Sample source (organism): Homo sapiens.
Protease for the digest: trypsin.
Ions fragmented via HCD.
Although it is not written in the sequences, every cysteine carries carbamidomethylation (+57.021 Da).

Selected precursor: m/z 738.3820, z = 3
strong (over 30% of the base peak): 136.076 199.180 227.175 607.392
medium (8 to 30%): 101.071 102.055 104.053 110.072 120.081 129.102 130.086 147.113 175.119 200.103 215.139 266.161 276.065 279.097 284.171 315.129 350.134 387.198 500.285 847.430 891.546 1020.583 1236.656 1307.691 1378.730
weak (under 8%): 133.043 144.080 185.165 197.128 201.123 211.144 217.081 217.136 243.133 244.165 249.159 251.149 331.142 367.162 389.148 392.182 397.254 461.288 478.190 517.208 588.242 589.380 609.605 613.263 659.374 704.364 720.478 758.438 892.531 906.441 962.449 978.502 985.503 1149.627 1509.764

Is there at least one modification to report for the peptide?
None to report.

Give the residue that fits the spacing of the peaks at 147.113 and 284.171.
The gap is 137.058, which matches histidine (H), residue mass 137.059.

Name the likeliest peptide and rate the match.
  ILYDAQMAASEEGNIPLIHK - confident, 99%

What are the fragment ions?
y1+ 147.11 | y2+ 284.17 | y3+ 397.25 | y5+ 607.39 | y6+ 720.48 | y8+ 891.55 | y9+ 1020.58 | y10+ 1149.63 | y11+ 1236.66 | y12+ 1307.69 | y13+ 1378.73 | y14+ 1509.76 | b2+ 227.18 | b6+ 704.36 | b8+ 906.44 | y1-H2O+ 129.10 | y1-NH3+ 130.09 | y2-H2O+ 266.16 | a2+ 199.18 | internal AQ 200.10 | internal IP 211.14 | internal SE 217.08 | internal IH 251.15 | internal YD 279.10 | internal DAQ 315.13 | internal AQM 331.14 | internal YDA 350.13 | internal LYD 392.18 | internal PLIH 461.29 | internal YDAQ 478.19 | imm(Q) 101.07 | imm(E) 102.06 | imm(M) 104.05 | imm(H) 110.07 | imm(Y) 136.08

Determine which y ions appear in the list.
y1, y2, y3, y5, y6, y8, y9, y10, y11, y12, y13 and y14.

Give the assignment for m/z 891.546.
Identity of m/z 891.546: y8+ - the last 8 residues (GNIPLIHK), charge 1+.

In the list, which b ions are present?
b2, b6 and b8.